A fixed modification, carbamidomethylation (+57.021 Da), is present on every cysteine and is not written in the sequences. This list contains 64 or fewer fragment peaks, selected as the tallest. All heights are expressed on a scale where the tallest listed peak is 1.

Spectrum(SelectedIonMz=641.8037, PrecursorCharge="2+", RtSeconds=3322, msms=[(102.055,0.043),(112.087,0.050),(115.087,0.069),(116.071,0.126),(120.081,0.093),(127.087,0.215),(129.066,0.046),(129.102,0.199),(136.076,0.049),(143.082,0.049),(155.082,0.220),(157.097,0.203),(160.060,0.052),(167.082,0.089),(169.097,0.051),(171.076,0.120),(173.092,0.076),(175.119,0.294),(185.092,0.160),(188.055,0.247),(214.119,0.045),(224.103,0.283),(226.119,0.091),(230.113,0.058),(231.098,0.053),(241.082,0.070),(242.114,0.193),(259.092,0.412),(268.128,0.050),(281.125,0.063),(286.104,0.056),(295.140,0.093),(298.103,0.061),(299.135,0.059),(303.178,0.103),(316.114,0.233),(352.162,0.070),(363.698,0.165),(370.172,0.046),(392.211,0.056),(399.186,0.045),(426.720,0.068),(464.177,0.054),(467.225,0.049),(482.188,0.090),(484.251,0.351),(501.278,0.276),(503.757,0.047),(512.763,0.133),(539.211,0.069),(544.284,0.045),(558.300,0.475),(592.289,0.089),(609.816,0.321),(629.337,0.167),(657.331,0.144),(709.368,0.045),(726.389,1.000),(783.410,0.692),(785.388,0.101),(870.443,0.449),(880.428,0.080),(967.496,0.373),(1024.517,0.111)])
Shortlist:
  [Acetyl]-ESGPSGPAGPTGAR, probability 99%
Modifications: acetylation on the N-terminus
Molecular formula: C52H83N17O21
Species: Homo sapiens
Observed mass: 1281.593 Da
Annotated peaks: 726.389 = y8+; 783.410 = y9+; 558.300 = y6+; 870.443 = y10+; 259.092 = b2+; 967.496 = y11+; 484.251 = y11++; 175.119 = y1+; 224.103 = SGP-H2O internal; 501.278 = y5+; 316.114 = b3+; 155.082 = GP internal; 127.087 = GP-CO internal; 157.097 = PS-CO internal; 242.114 = SGP internal; 629.337 = y7+; 363.698 = y8++; 185.092 = PS internal; 512.763 = y12++; 1024.517 = y12+; 303.178 = y3+; 226.119 = GPA internal; 482.188 = b5-H2O+; 167.082 = PS-H2O internal; 241.082 = b2-H2O+; 539.211 = b6-H2O+; 426.720 = y10-H2O++; 298.103 = b3-H2O+; 299.135 = GPSG internal; 230.113 = TGA internal; 392.211 = y9++; 231.098 = a2+; 169.097 = PA internal; 112.087 = imm. R-NH3; 467.225 = PSGPAG internal; 503.757 = y12-H2O++; 129.066 = AG internal; 709.368 = y8-NH3+; 102.055 = imm. E

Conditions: The material is from Homo sapiens. Archaeological human dental calculus was analysed by shotgun proteomics to detect the milk whey protein beta-lactoglobulin as a direct, species-specific biomarker of dairy consumption. Individuals from many historic populations spanning the Bronze Age to the 19th century were surveyed. This dataset holds the Q Exactive runs of calculus extracts together with extraction and instrument blanks. Recorded for this sample: method: Q Exactive, nanoUPLC C18, data-dependent MS/MS; material: archaeological dental calculus; extract: FASP tryptic peptides. Tandem mass spectra were obtained by HCD.